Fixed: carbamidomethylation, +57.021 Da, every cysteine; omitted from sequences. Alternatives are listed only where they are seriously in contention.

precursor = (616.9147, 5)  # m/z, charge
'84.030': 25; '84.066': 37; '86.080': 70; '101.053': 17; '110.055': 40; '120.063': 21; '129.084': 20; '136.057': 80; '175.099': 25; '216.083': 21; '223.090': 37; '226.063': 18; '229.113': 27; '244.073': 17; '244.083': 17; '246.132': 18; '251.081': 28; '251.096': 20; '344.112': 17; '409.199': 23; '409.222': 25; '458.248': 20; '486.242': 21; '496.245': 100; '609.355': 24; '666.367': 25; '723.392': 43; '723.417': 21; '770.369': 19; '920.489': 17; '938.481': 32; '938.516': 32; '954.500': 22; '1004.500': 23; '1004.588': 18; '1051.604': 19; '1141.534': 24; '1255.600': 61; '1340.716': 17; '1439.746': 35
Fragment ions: y3 (409.222), y4 (496.245), y6 (666.367), y7 (723.392), y9 (938.481), b8 (1004.500), b9 (1141.534), b10 (1255.600), b12 (1439.746)
Interpretation: KDEIIEEFHNIAIAQDYISQGGLSYAR
Estimated probability: 90%
Modifications: none
Precursor mass error: +3.9 ppm
Bond coverage: 9 of 26
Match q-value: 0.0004
From protein: Flagellar motor switch protein FliG (fliG, P23448)
Position in protein: 57-83
Organism: Bacillus subtilis
Precursor neutral mass: 3079.537 Da
Order not shown by the fragments: K1-F8, I11-A12, I13-I18, S19-Q20, G22-L23, Y25-R27

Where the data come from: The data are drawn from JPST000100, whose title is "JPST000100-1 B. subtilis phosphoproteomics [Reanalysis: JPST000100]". Taxonomy: Bacillus subtilis. Recorded for this sample: extract: phosphopeptide enrichment. Enzyme: trypsin. Mass spectrometer used: TripleTOF 5600.